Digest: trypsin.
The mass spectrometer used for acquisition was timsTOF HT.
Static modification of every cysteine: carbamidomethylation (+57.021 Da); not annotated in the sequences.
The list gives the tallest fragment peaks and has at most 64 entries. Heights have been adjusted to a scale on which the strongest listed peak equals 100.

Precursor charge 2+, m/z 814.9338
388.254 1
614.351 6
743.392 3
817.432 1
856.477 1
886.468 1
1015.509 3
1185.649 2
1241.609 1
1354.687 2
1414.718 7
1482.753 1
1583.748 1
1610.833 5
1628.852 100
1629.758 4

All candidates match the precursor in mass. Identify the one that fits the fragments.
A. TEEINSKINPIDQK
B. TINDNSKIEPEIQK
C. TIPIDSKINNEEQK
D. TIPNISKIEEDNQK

B, sequence TINDNSKIEPEIQK.

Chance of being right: 99%
What each peak is:
- y3+, 388.254
- y5+, 614.351
- y6+, 743.392
- y7+, 856.477
- b8+, 886.468
- b9+, 1015.509
- y10+, 1185.649
- b11+, 1241.609
- b12+, 1354.687
- y12+, 1414.718
- b13+, 1482.753
- precursor+, 1628.852